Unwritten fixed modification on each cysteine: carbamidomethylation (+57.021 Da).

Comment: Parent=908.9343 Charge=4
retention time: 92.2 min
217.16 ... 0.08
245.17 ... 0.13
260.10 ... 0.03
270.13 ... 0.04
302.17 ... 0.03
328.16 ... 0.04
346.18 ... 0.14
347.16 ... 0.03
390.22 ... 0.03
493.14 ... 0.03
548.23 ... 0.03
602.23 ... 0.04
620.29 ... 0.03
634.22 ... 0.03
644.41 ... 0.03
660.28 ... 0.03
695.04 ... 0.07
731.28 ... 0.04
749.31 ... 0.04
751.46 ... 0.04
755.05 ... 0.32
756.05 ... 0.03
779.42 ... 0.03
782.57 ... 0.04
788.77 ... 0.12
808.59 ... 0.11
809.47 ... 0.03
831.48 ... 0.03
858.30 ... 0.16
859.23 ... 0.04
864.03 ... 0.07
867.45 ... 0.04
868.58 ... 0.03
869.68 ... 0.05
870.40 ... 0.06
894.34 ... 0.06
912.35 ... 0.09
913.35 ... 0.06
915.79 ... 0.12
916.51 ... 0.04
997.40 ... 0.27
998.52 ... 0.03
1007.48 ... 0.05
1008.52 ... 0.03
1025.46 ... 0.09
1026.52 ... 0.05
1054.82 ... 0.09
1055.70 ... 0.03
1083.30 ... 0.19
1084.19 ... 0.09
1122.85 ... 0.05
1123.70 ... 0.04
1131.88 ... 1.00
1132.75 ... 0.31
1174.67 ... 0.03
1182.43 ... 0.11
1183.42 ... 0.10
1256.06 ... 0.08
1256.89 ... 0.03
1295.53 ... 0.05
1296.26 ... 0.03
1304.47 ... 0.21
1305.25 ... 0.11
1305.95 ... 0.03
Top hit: DGSCTVEYIPFTPGDYDVN(deam)ITFGGRPIPGSPFR, 80% / DGSCTVEYIPFTPGDYDVNITFGGRPIPGSPFR isolated at M+1, 10%
The 1 Da shift has two readings: isotope or deamidation.
Protein: Filamin-C (FLNC, Q14315)
Location: 1402-1434
Species: Homo sapiens
Neutral mass: 3631.708 Da
Fragment assignments (first sequence):
mz,ion
260.10,b3
602.23,b6-H2O
620.29,b6
644.41,y12^2
660.28,y6
695.04,y13^2
731.28,b7-H2O
749.31,b7
751.46,y14^2
755.05,y21^3
788.77,y22^3
858.30,y16^2
894.34,b8-H2O
912.35,b8
913.35,b8+i
915.79,y17^2
997.40,y18^2 or a9
1025.46,b9
1054.82,y19^2
1083.30,y20^2 or y10
1131.88,y21^2
1182.43,y22^2
1256.06,y23^2
1304.47,y24^2 or b24^2

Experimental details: The biological material was derived from Homo sapiens. Conditions of this sample: material: skeletal muscle biopsy; clinical group: healthy (no neuromuscular disorder); extract: whole tissue protein lysate, tryptic digest. Proteolysis was carried out with trypsin. Setup: Orbitrap Fusion Lumos, HCD. The fragment scans are low resolution (about ±0.5 m/z).